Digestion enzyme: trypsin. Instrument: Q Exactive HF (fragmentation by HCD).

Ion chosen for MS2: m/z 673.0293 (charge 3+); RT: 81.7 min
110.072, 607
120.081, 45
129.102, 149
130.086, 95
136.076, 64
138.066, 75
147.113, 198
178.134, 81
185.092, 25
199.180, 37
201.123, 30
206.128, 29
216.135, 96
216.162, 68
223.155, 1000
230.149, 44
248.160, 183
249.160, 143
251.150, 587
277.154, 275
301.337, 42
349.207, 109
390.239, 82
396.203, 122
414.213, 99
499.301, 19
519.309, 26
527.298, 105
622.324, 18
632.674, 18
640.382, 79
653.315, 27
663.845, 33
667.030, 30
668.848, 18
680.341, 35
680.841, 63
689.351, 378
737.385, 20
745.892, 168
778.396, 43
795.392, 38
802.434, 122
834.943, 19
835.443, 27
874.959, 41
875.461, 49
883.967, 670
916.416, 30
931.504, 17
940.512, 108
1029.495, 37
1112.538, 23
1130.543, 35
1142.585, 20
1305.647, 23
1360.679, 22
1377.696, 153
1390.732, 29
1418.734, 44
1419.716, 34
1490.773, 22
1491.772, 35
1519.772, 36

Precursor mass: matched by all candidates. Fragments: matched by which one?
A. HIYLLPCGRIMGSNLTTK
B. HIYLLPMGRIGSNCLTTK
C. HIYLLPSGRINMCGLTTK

HIYLLPSGRINMCGLTTK, option C. Ion types: b and y; matched: 16 for A, 16 for B and 18 for C.

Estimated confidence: secure
Marked peaks:
mz,ion
147.113,y1
248.160,y2
349.207,y3
519.309,y5
622.324,y6
1377.696,y13
689.351,y13(2+)
1490.773,y14
745.892,y14(2+)
802.434,y15(2+)
883.967,y16(2+)
940.512,y17(2+)
251.150,b2
414.213,b3
527.298,b4
640.382,b5
778.396,b14(2+)
834.943,b15(2+)
129.102,y1-H2O
130.086,y1-NH3
230.149,y2-H2O
1360.679,y13-NH3
680.341,y13-H2O(2+)
680.841,y13-NH3(2+)
737.385,y14-NH3(2+)
874.959,y16-H2O(2+)
875.461,y16-NH3(2+)
931.504,y17-H2O(2+)
396.203,b3-H2O
223.155,a2
499.301,a4
667.030,precursor-H2O(3+)
185.092,PS internal
249.160,IY-CO internal
277.154,IY internal
390.239,IYL internal
110.072,imm H
136.076,imm Y
835.443,b15(2+) isotope
1491.772,y14 isotope